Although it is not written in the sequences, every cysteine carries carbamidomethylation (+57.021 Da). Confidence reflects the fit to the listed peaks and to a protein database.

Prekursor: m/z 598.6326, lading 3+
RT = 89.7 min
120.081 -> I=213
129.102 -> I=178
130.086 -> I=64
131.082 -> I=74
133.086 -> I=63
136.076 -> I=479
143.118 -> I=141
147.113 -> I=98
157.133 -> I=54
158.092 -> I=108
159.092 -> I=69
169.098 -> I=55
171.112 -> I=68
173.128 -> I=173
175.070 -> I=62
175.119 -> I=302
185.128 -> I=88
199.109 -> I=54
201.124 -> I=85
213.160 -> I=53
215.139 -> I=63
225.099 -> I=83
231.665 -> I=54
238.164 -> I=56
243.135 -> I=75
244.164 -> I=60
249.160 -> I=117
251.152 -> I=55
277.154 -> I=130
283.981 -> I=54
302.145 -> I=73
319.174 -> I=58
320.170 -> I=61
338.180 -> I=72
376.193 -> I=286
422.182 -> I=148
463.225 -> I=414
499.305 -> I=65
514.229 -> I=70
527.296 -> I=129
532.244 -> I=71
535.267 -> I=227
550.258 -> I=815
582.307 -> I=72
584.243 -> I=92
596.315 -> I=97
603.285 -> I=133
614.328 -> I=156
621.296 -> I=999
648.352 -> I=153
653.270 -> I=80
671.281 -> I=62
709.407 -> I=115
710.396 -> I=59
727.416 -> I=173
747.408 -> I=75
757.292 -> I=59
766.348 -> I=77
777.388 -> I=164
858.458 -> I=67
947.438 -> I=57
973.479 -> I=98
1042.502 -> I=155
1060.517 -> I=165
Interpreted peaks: y1 +R at 175.119; y3 +SG at 319.174; y4 +G at 376.193; y5 +S at 463.225; y6 +S at 550.258; y7 +A at 621.296; b2 +IY at 277.154; b4 +IH at 527.296; b5 +S at 614.328; b6 +L at 727.416; b7 +M at 858.458; b8 +D at 973.479; b9 +S at 1060.517; y1-NH3 at 158.092; y3-NH3 at 302.145; y6-H2O at 532.244; y7-H2O at 603.285; b5-H2O at 596.315; b6-H2O at 709.407; b9-H2O at 1042.502; a2 at 249.160; a4 at 499.305; internal-IA-CO at 157.133; internal-SL-CO at 173.128; internal-SS at 175.070; internal-IA at 185.128; internal-SL at 201.124; internal-HS at 225.099; internal-IH at 251.152; internal-IHS-H2O at 320.170; internal-IHS at 338.180; Y immonium at 136.076
Rank 1: IYIHSLMDSIASSGSGR, probability 0.99
Molecular formula: C76H124N22O26S
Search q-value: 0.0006
Organism: Aspergillus fumigatus
Observed mass: 1792.876 Da
Stretches of unproven order: I1-Y2, I3-H4, S15-G16

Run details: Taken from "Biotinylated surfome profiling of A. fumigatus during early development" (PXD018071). Taxonomy: Aspergillus fumigatus CEA10. Sample details: strain: CEA10; extract: SDS buffer extract. Protein digestion was performed with trypsin. Mass spectrometer used: Q Exactive HF.